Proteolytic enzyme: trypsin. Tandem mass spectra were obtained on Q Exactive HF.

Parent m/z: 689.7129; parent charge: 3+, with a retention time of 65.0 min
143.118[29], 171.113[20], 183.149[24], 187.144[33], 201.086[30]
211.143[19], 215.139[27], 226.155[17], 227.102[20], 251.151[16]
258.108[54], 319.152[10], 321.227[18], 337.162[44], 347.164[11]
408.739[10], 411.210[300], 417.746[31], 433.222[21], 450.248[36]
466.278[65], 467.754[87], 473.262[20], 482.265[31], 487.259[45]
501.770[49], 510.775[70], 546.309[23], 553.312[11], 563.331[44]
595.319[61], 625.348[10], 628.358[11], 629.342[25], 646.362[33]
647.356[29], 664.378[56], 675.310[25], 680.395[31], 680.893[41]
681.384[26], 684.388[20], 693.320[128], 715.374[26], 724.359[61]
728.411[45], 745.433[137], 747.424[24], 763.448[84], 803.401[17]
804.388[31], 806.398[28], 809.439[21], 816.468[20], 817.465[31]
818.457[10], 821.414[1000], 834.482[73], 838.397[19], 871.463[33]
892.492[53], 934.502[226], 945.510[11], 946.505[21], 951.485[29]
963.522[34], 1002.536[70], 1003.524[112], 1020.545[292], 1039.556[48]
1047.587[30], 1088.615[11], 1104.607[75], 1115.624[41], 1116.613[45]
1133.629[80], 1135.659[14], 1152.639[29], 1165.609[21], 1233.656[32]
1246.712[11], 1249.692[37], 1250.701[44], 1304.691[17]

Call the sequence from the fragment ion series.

Precursor m/z = 689.7129, charge = 3+, neutral mass = 2066.117 Da.

y ladder from the C-terminus, baseline water + proton = 19.018:
y? 466.278: +447.260 = an unassigned stretch
y? 595.319: +129.041 = E
y? 724.359: +129.040 = E
y? 821.414: +97.055 = P
y? 934.502: +113.088 = L/I
y? 1047.587: +113.085 = L/I
y? 1104.607: +57.020 = G
y? 1233.656: +129.049 = E
y? 1304.691: +71.035 = A
From the final y ion to the full peptide (MH+): 762.43 = an unassigned stretch

Start at 1.007 (a proton) and follow the b series from the N-terminus:
b? 337.162: +336.155 = an unassigned stretch
b? 450.248: +113.086 = L/I
b? 563.331: +113.083 = L/I
b? 664.378: +101.047 = T
b? 763.448: +99.070 = V
b? 834.482: +71.034 = A
b? 963.522: +129.040 = E
b? 1020.545: +57.023 = G
b? 1133.629: +113.084 = L/I
b? 1246.712: +113.083 = L/I

Partial sequence: {336.155}LLTVAEGLLPEE{447.260}. L stands for leucine or isoleucine, which have the same mass.

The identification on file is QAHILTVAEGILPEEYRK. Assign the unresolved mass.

QAH accounts for the 336.155 gap (calc. 336.155).
YRK accounts for the 447.260 gap (calc. 447.259).
The whole peptide comes to 2066.116 Da, against 2066.117 measured.

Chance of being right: 0.99
Labelled peaks:
y3 466.278
y4 595.319
y5 724.359
y6 821.414
y6++ 411.210
y7 934.502
y7++ 467.754
y8 1047.587
y9 1104.607
y10 1233.656
y11 1304.691
y14++ 809.439
b3 337.162
b4 450.248
b5 563.331
b6 664.378
b7 763.448
b8 834.482
b8++ 417.746
b9 963.522
b9++ 482.265
b10 1020.545
b10++ 510.775
b11 1133.629
b12 1246.712
y6-H2O 803.401
y6-NH3 804.388
b3-H2O 319.152
b4-NH3 433.222
b5-NH3 546.309
b6-H2O 646.362
b6-NH3 647.356
b7-H2O 745.433
b8-H2O 816.468
b8-NH3 817.465
b8-H2O++ 408.739
b9-H2O 945.510
b9-NH3 946.505
b9-H2O++ 473.262
b10-H2O 1002.536
b10-NH3 1003.524
b10-H2O++ 501.770
b11-H2O 1115.624
b11-NH3 1116.613
int VA-CO 143.118
int VA 171.113
int LP-CO 183.149
int LT-CO 187.144
int AE 201.086
int LP 211.143
int LT 215.139
int PE 227.102
int HI 251.151
int AEG 258.108
int PEEYR 675.310